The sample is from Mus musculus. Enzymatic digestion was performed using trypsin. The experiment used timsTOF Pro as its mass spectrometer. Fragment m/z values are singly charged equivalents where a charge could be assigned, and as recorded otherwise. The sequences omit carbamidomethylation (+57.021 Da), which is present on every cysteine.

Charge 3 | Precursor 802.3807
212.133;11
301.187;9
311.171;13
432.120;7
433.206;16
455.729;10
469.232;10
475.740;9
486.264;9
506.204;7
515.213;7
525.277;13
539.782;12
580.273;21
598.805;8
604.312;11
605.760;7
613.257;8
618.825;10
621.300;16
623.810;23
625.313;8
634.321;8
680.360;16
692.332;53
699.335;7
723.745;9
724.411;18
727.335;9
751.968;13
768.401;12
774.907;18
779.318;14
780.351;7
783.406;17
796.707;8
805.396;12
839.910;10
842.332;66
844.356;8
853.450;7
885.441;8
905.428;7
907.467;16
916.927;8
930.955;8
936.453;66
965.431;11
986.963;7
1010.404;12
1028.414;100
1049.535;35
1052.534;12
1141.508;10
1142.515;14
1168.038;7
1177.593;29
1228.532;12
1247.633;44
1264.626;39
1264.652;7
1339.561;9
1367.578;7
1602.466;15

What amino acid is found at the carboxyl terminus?
R (arginine).

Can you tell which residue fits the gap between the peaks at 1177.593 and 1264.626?
The residue matching the gap of 87.033 is serine (S), residue mass 87.032.

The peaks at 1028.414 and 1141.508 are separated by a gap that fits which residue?
The interval measures 113.094 and matches leucine or isoleucine (L/I), residue mass 113.084.

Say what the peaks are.
433.206: y3 +EER; 580.273: y4 +F; 842.332: y6 +DM[+15.9949]; 1028.414: y7 +W; 1141.508: y8 +L; 1228.532: y9 +S; 621.300: b6; 692.332: b7 +A; 936.453: b9 +PF; 1049.535: b10 +L; 525.277: b10++; 1177.593: b11 +Q; 1264.626: b12 +S; 839.910: b15++ +LWD; 986.963: b17++ +M[+15.9949]F; 1010.404: y7-H2O; 506.204: y7-NH3++; 605.760: y9-H2O++; 1339.561: y10-NH3; 623.810: b12-H2O++; 680.360: b13-H2O++; 796.707: precursor-NH3+++

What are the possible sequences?
GPTHLDAPFLQSLWDM[+15.9949]FEER
ID confidence: firm

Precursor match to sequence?
Theoretical m/z = 802.3792, thus error = +1.9 ppm.

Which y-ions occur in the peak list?
y3, y4, y6, y7, y8 and y9.

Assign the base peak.
What appears at m/z 1028.414 is y7, namely the last 7 residues (WDMFEER), charge 1+.